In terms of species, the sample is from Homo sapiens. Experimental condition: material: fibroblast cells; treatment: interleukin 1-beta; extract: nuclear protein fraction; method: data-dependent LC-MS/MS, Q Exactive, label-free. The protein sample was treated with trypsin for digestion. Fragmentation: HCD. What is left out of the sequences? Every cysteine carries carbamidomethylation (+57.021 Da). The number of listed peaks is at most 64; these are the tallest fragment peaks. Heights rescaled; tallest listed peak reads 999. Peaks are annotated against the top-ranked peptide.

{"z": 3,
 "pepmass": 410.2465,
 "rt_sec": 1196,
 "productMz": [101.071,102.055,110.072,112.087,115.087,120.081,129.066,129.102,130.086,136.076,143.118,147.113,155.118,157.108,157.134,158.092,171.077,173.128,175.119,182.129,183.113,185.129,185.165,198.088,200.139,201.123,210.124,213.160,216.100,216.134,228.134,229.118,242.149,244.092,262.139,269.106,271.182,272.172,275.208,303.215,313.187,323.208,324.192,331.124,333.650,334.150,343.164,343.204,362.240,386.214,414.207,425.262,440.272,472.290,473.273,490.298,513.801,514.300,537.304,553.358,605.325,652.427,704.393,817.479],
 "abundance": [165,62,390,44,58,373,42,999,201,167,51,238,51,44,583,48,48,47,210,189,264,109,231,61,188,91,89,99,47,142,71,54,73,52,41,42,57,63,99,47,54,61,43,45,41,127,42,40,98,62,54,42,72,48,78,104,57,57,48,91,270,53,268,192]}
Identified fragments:
m/z 129.10: y1-H2O
m/z 157.13: a2
m/z 605.33: y5
m/z 704.39: y6
m/z 147.11: y1
m/z 130.09: y1-NH3
m/z 817.48: y7
m/z 101.07: imm. Q
m/z 185.13: b2
m/z 490.30: y4
m/z 275.21: y2
m/z 362.24: y3
m/z 473.27: y4-NH3
m/z 514.30: y9-H2O^2 isotope
m/z 513.80: y9-H2O^2
m/z 313.19: b3
m/z 472.29: y4-H2O
m/z 331.12: internal-DQS
m/z 343.16: internal-VDQ
Top hit: ALQVLVDQSKK, near certain, 99%
Modified residues: none; Monoisotopic mass: 1227.7187 Da; Precursor error: -0.8 ppm; Protein match: Vam6/Vps39-like protein (VPS39, Q96JC1); Protein positions: 518-528; Taxon: Homo sapiens; Order not shown by the fragments: A1-L2